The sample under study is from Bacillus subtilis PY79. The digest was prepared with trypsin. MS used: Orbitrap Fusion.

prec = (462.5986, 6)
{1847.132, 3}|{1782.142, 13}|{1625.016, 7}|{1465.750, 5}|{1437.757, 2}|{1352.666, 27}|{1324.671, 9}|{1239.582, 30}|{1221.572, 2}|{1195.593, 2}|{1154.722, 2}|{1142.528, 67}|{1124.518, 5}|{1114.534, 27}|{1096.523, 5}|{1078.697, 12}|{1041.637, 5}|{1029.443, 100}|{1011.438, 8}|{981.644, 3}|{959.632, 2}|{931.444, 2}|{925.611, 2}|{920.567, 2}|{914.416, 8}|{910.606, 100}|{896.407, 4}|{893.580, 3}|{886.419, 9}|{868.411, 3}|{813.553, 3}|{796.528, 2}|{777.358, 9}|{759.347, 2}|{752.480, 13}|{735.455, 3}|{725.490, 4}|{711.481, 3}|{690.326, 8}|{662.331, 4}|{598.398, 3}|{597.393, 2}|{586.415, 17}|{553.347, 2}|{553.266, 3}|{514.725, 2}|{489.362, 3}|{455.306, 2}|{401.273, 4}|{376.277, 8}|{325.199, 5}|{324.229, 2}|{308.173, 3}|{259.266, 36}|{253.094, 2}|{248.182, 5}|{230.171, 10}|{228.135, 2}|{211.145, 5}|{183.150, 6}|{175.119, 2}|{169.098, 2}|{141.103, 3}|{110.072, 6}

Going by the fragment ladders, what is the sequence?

The precursor appears at m/z 462.5986 with charge 6+; its neutral mass is 2769.548 Da.

y series | from C-terminus | start H2O + H+ (19.018):
y1 376.277: +357.259 = K(+229.16)
y2 489.362: +113.085 = L/I
y3 586.415: +97.053 = P
y5 813.553: +227.138 = a gap consistent with A + R, or L/I + N, or Q + V
y6 910.606: +97.053 = P
y7 981.644: +71.038 = A
y8 1078.697: +97.053 = P
From the last y ion to the whole peptide (MH+): 1691.86 = residues left unassigned

The b ladder begins at 1.007 (a proton) and is read from the N-terminus:
b2 553.266: +552.259 = a gap consistent with C(+57.02) + Y, after taking off the terminal +229.16
b3 690.326: +137.060 = H
b4 777.358: +87.032 = S
b5 914.416: +137.058 = H
b6 1029.443: +115.027 = D
b7 1142.528: +113.085 = L/I
b8 1239.582: +97.054 = P
b9 1352.666: +113.084 = L/I
b10 1465.750: +113.084 = L/I

Between the cleavages of b 1465.750 and y 1078.697, by the precursor mass: 227.12 = a gap consistent with L/I + N, or Q + V

That gives <552.259>HSHDLPLL<227.12>PAP<227.138>PLK(+229.16); these steps do not settle the rest. Mass does not tell L from I, so L stands for either.

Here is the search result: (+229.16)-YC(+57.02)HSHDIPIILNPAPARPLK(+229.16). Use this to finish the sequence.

552.259: (+229.16)-YC(+57.02), 552.257 by calculation
227.12: LN, 227.127 by calculation
227.138: AR, 227.138 by calculation
Peptide mass: 2769.552 Da (calculated).

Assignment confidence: 99%
Fragment annotation: 110.07: imm H; 141.10: PA-CO internal; 169.10: PA internal; 183.15: IP-CO internal; 211.15: IP internal; 228.14: LN internal; 230.17: cleaved tag; 253.09: HD internal; 324.23: IPI internal; 325.20: PAR internal; 376.28: y1; 489.36: y2; 553.27: b2; 586.42: y3; 662.33: a3; 690.33: b3; 725.49: y4-NH3; 759.35: b4-H2O; 777.36: b4; 796.53: y5-NH3; 813.55: y5; 886.42: a5; 893.58: y6-NH3; 896.41: b5-H2O; 910.61: y6; 914.42: b5; 920.57: y15-NH3++; 981.64: y7; 1011.44: b6-H2O; 1029.44: b6; 1078.70: y8; 1114.53: a7; 1124.52: b7-H2O; 1142.53: b7; 1221.57: b8-H2O; 1239.58: b8; 1324.67: a9; 1352.67: b9; 1437.76: a10; 1465.75: b10